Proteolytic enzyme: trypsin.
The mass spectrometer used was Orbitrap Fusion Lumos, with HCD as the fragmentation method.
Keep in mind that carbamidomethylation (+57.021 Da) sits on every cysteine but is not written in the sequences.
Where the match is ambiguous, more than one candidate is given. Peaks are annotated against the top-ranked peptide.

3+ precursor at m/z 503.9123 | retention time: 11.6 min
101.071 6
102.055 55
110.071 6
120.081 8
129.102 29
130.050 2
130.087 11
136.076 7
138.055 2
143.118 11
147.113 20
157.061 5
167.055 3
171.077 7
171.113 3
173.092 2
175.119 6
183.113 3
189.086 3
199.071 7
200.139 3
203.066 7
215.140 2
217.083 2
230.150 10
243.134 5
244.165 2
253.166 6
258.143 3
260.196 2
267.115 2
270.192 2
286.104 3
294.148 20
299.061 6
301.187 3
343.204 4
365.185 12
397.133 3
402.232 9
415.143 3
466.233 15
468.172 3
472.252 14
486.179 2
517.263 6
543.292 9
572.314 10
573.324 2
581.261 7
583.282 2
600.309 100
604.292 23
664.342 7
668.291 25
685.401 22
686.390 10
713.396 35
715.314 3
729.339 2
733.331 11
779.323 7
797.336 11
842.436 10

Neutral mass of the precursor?
1508.715 Da = 3 × (m/z − 1.00728).

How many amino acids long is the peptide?
A total of 14 residues.

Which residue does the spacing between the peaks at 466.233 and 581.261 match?
The match is aspartate (D): gap 115.028, residue mass 115.027.

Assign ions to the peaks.
147.113 -> y1 | 294.148 -> y2 | 365.185 -> y3 | 466.233 -> y4 | 581.261 -> y5 | 668.291 -> y6 | 797.336 -> y7 | 270.192 -> b2 | 472.252 -> b4 | 543.292 -> b5 | 600.309 -> b6 | 713.396 -> b7 | 842.436 -> b8 | 129.102 -> y1-H2O | 130.087 -> y1-NH3 | 230.150 -> y2-CH4SO | 301.187 -> y3-CH4SO | 402.232 -> y4-CH4SO | 517.263 -> y5-CH4SO | 604.292 -> y6-CH4SO | 733.331 -> y7-CH4SO | 779.323 -> y7-H2O | 253.166 -> b2-NH3 | 583.282 -> b6-NH3 | 572.314 -> a6 | 685.401 -> a7 | 143.118 -> internal GL-CO | 171.113 -> internal GL | 173.092 -> internal TA | 189.086 -> internal ES-CO | 199.071 -> internal ES-H2O | 203.066 -> internal SD | 215.140 -> internal LE-CO | 217.083 -> internal ES | 243.134 -> internal LE | 102.055 -> imm. E

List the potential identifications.
LRSDAGLESDTAM[+15.9949]K
Certainty: secure